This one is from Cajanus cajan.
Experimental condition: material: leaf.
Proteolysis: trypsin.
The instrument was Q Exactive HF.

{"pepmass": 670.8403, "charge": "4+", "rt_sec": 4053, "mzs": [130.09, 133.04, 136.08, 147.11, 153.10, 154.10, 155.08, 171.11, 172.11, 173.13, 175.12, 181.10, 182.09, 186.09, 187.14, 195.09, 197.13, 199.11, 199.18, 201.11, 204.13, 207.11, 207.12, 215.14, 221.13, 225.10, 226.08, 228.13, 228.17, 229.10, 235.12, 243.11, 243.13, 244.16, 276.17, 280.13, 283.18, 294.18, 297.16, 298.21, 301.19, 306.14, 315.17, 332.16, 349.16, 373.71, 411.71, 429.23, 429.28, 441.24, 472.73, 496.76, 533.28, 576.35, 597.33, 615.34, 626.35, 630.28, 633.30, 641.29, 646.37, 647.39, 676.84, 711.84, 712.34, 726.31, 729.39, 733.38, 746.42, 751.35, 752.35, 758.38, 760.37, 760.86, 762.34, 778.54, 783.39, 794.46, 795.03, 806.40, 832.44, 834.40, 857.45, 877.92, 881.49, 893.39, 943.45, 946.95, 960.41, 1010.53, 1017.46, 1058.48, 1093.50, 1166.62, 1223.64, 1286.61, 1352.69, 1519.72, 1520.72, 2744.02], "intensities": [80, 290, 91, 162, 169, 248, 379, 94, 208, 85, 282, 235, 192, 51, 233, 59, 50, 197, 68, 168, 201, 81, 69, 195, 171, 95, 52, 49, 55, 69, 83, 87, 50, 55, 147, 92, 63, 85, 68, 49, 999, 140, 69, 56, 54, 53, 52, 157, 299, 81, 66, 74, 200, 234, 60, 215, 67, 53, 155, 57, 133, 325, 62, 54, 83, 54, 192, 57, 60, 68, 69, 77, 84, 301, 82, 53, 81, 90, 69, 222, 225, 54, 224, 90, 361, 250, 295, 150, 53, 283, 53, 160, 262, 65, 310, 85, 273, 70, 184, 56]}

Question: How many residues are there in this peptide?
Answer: Residue count: 26.

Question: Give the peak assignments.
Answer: {"147.11": "y1 +K", "204.13": "y2 +G", "301.19": "y3 +P", "429.28": "y4 +K", "576.35": "y5 +F", "647.39": "y6 +A", "794.46": "y7 +F", "881.49": "y8 +S", "1010.53": "y9 +E", "1166.62": "y11 +GV", "1223.64": "y12 +G", "1352.69": "y13 +E", "676.84": "y13(2+)", "733.38": "y14(2+) +I", "832.44": "y16(2+) +PT", "228.17": "b2 +VK", "615.34": "b7", "729.39": "b8 +N", "857.45": "b9 +Q", "429.23": "b9(2+)", "130.09": "y1-17", "283.18": "y3-18", "496.76": "y9-18(2+)", "597.33": "b7-18", "306.14": "internal-SFA", "441.24": "internal-PTIE", "133.04": "immonium C(cam)"}

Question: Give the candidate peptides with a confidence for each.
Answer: {"VKGTGTANQC[+57.0215]PTIEGGVESFAFKPGK": "99%"}

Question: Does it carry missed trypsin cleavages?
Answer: Yes: after K2 (1 in all).